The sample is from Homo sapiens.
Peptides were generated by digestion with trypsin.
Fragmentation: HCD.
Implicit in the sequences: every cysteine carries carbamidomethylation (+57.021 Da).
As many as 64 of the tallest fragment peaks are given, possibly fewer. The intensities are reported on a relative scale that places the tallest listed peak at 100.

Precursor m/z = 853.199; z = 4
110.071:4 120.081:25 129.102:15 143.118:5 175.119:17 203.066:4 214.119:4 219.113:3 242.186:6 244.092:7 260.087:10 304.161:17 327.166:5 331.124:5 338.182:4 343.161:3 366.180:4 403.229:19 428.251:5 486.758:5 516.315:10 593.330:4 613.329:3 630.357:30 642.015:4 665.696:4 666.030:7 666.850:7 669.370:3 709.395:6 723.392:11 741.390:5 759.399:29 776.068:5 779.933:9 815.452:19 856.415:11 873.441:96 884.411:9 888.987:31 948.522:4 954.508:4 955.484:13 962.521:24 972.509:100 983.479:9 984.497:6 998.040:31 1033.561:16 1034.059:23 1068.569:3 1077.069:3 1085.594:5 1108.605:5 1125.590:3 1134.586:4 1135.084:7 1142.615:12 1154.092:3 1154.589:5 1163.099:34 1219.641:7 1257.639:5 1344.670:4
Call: LKADEKYFISHILAFFAASDGIVNENLVER (0.95)
PTMs: none
Molecular formula: C157H241N39O46
Explained intensity: 91%
Protein match: Ribonucleoside-diphosphate reductase subunit M2 B (RRM2B, Q7LG56)
Position in protein: 81-110
Observed mass: 3408.767 Da
Ion assignments:
110.071 4 imm H
120.081 25 imm F
129.102 15 n/a
143.118 5 n/a
175.119 17 y1
203.066 4 internal SD
214.119 4 internal VN
219.113 3 internal AF
242.186 6 b2
244.092 7 internal NE
260.087 10 internal SDG
304.161 17 y2
327.166 5 n/a
331.124 5 internal ASDG
338.182 4 internal ISH
343.161 3 internal VNE
366.180 4 internal AFF
403.229 19 y3
428.251 5 b4
486.758 5 y8++
516.315 10 y4
593.330 4 n/a
613.329 3 y5-NH3
630.357 30 y5
642.015 4 b16+++
665.696 4 b17+++
666.030 7 b17+++ isotope
666.850 7 b11++
669.370 3 n/a
709.395 6 n/a
723.392 11 b12++
741.390 5 y6-H2O
759.399 29 y6
776.068 5 n/a
779.933 9 b13++
815.452 19 b14++
856.415 11 y7-NH3
873.441 96 y7
884.411 9 n/a
888.987 31 b15++
948.522 4 n/a
954.508 4 y8-H2O
955.484 13 y8-NH3
962.521 24 b16++
972.509 100 y8
983.479 9 n/a
984.497 6 n/a
998.040 31 b17++
1033.561 16 b18++
1034.059 23 b18++ isotope
1068.569 3 y9-NH3
1077.069 3 b19++
1085.594 5 y9
1108.605 5 b9
1125.590 3 y10-NH3
1134.586 4 b20++
1135.084 7 b20++ isotope
1142.615 12 y10
1154.092 3 b21-H2O++
1154.589 5 b21-NH3++
1163.099 34 b21++
1219.641 7 b22++
1257.639 5 y11
1344.670 4 y12